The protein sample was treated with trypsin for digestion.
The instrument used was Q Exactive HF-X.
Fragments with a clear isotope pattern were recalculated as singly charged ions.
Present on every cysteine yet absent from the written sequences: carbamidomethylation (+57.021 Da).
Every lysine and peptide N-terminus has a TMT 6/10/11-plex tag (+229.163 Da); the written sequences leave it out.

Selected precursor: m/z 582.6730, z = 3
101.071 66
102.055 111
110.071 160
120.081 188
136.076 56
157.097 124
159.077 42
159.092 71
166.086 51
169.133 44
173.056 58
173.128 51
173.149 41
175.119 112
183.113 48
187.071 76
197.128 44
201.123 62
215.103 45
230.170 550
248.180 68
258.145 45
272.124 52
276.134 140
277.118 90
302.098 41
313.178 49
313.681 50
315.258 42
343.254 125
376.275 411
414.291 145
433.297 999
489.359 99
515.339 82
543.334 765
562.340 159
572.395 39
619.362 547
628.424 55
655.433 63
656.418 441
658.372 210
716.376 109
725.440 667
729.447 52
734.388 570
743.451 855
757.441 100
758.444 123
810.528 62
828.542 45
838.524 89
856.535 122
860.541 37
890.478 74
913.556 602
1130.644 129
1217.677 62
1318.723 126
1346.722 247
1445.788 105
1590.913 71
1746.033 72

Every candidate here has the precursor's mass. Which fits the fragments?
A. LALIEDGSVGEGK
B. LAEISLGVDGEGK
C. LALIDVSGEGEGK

Chosen: B (LAEISLGVDGEGK). In terms of matched b and y ions, the counts are 6 for A, 13 for B and 6 for C.

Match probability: 99%
Interpreted peaks: 433.297 is y2 | 743.451 is b5 | 543.334 is b3 | 725.440 is b5-H2O | 913.556 is b7 | 734.388 is y5 | 230.170 is intact tag | 619.362 is y4 | 656.418 is b4 | 376.275 is y1 | 562.340 is y3 | 414.291 is b2 | 343.254 is b1 | 157.097 is internal GV | 856.535 is b6 | 102.055 is immonium E | 716.376 is y5-H2O | 838.524 is b6-H2O | 515.339 is a3 | 187.071 is internal GE | 890.478 is y7 | 201.123 is internal IS | 173.056 is internal DG | 628.424 is a4 | 272.124 is internal GVD | 173.128 is internal IS-CO | 183.113 is internal IS-H2O | 258.145 is internal SLG | 215.103 is internal VD | 828.542 is a6 | 159.077 is internal GE-CO | 315.258 is a1 | 302.098 is internal DGE